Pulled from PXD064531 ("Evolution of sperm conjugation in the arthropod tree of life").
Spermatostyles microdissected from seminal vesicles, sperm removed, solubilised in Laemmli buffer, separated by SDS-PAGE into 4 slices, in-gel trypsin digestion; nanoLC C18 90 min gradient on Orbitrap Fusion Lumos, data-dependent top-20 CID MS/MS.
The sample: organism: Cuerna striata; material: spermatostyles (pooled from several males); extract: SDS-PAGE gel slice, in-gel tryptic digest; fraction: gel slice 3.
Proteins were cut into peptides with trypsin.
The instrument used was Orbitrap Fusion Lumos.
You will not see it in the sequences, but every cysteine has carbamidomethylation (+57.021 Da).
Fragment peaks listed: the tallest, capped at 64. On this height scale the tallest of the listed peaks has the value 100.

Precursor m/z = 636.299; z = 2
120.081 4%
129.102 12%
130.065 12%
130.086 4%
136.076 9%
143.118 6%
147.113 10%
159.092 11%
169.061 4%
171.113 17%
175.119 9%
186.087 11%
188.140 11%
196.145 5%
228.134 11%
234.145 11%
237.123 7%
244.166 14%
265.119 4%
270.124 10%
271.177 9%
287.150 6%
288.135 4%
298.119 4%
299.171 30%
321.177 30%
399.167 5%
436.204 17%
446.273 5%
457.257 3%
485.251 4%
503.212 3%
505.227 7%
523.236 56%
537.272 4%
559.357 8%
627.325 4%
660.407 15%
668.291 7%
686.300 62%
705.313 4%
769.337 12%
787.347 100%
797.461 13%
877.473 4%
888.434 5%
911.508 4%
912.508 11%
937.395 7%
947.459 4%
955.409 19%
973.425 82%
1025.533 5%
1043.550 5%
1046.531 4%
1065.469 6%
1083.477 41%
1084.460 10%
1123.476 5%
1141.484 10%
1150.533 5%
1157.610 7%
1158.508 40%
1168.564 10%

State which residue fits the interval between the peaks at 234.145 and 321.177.
The match is serine (S): gap 87.032, residue mass 87.032.

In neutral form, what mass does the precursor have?
1270.583 Da; that is (m/z − 1.00728) times 2.

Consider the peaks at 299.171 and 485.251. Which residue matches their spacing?
A difference of 186.080 is observed; it matches tryptophan (W), residue mass 186.079.

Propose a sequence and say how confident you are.
LGQWTYSDSSK, probability 0.99

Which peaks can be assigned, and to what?
- y1-H2O, 129.102
- y1-NH3, 130.086
- imm(Y), 136.076
- a2, 143.118
- y1, 147.113
- imm(W), 159.092
- b2, 171.113
- int GQ, 186.087
- y2, 234.145
- int TY-CO, 237.123
- int TY, 265.119
- int WT-H2O, 270.124
- a3, 271.177
- int WT, 288.135
- b3, 299.171
- y3, 321.177
- y4, 436.204
- a4, 457.257
- b4, 485.251
- y5-H2O, 505.227
- y5, 523.236
- y6-H2O, 668.291
- y6, 686.300
- y7-H2O, 769.337
- y7, 787.347
- y8-H2O, 955.409
- y8, 973.425
- y9-H2O, 1083.477
- y9-NH3, 1084.460
- y10-NH3, 1141.484
- y10, 1158.508
Probably mixed in: LNMNHTLASIR (2+), giving y1 175.119, b2 228.134, y4 446.273, y5 559.357, y6 660.407, y7 797.461, y8 911.508